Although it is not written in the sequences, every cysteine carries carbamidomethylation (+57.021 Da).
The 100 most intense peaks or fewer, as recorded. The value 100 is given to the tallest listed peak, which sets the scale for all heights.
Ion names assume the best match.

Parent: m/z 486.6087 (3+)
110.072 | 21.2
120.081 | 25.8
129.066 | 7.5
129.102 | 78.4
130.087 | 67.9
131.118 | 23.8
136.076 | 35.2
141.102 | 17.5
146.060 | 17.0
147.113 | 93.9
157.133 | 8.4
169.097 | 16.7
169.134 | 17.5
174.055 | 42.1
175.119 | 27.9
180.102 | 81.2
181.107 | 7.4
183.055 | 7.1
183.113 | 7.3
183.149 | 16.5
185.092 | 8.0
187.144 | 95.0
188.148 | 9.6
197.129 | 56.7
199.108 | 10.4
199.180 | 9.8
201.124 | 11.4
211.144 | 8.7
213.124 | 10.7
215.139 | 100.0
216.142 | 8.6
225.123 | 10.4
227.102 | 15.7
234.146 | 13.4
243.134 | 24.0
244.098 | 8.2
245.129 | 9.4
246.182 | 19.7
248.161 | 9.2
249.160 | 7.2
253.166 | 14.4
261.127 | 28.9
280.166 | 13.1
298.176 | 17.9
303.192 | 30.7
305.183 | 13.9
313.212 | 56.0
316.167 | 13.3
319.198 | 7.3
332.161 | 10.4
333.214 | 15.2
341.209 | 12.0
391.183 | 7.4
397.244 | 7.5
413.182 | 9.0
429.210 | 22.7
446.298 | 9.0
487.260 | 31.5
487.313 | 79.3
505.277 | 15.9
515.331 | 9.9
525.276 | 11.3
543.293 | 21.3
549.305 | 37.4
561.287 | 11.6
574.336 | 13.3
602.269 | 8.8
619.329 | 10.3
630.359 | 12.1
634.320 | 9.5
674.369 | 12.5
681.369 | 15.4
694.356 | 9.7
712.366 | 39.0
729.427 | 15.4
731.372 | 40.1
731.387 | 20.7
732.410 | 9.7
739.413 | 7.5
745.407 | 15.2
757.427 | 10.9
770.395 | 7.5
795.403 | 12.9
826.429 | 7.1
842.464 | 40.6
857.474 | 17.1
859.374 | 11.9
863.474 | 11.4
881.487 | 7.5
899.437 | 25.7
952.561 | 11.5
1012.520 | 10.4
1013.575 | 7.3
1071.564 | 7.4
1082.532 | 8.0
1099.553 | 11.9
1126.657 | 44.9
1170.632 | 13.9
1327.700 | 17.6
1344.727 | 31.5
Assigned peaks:
147.113 → y1
246.182 → y2
333.214 → y3
446.298 → y4
857.474 → y8
1013.575 → y9
1126.657 → y10
1344.727 → y11
332.161 → b2
1012.520 → b8
129.102 → y1-H2O
130.087 → y1-NH3
215.139 → y4-NH3 2+
1327.700 → y11-NH3
681.369 → b5-NH3
Potential peptides:
* IW[Dioxidation]LRPGQELSVK - good
Chemical formula: C66H108N18O19
Error: +0.3 ppm
Explained intensity: 25%
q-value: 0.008
Neutral mass: 1456.804 Da

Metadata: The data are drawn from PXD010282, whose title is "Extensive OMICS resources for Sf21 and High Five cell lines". The study covers Spodoptera frugiperda and Trichoplusia ni. Recorded for this sample: strain: Sf21; material: cells; extract: tryptic peptides, high pH reversed-phase prefractionated; method: MaxQuant Andromeda peak list, HCD FTMS. Digestion enzyme: trypsin. Fragment m/z values are singly charged equivalents where a charge could be assigned, and as recorded otherwise.